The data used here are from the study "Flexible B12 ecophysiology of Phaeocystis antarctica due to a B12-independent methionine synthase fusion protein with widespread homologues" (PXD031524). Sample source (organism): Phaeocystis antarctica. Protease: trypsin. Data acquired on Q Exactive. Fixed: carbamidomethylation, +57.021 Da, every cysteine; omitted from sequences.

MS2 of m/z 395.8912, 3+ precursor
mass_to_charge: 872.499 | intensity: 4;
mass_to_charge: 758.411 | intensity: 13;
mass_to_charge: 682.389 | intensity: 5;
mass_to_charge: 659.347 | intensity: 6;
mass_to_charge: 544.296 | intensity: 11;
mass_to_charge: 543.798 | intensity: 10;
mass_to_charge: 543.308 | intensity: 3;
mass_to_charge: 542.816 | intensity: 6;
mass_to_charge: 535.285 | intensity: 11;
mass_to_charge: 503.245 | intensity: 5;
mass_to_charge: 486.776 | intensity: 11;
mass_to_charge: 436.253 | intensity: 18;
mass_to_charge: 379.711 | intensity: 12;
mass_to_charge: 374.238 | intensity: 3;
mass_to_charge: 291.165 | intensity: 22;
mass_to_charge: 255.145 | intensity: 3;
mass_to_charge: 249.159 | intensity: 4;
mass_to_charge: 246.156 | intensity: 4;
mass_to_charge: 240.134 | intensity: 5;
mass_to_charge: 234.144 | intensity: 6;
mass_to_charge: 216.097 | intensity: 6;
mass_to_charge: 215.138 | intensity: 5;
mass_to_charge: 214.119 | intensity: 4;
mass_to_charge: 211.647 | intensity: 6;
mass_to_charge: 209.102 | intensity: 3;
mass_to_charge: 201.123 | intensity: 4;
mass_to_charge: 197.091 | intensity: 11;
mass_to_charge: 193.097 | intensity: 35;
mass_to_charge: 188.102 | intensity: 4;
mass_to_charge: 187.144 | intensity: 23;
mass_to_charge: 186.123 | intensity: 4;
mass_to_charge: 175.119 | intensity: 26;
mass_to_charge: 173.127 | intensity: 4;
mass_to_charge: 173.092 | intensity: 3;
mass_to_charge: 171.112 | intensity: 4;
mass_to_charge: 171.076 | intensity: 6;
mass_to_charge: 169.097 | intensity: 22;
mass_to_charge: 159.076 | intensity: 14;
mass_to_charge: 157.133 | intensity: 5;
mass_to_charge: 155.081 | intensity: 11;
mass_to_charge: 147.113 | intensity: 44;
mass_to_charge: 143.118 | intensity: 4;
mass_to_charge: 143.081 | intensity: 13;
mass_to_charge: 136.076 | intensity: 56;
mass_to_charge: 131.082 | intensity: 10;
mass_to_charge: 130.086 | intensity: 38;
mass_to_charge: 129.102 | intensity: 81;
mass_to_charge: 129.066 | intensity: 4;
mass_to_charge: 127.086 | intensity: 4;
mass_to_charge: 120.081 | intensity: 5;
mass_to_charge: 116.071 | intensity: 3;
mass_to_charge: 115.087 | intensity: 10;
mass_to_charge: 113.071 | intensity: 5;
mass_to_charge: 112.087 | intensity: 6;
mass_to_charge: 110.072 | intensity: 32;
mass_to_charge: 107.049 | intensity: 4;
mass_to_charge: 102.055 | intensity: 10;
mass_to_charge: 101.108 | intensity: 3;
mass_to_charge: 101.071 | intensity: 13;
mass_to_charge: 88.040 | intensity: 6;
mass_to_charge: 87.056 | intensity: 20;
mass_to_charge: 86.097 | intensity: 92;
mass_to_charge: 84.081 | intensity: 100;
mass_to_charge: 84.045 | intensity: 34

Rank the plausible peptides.
VNTLVRPDGSK
P(correct): 99%

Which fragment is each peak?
[(84.081, "immonium K-NH3"), (86.097, "immonium L/I"), (87.056, "immonium N"), (88.040, "immonium D"), (101.108, "immonium K"), (112.087, "immonium R-NH3"), (129.102, "y1-H2O"), (130.086, "y1-NH3"), (147.113, "y1"), (186.123, "a2"), (197.091, "b2-NH3"), (214.119, "b2"), (234.144, "y2"), (291.165, "y3"), (379.711, "y7^2"), (436.253, "y8^2"), (486.776, "y9^2"), (503.245, "y5"), (535.285, "y10-NH3^2"), (543.798, "y10^2"), (544.296, "y10^2 iso1"), (659.347, "y6"), (758.411, "y7")]

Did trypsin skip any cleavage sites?
No missed sites.

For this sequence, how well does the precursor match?
The expected m/z is 395.8911, making the error +0.4 ppm.

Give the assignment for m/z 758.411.
The peak at m/z 758.411 belongs to y7, i.e. the last 7 residues (VRPDGSK), charge 1+.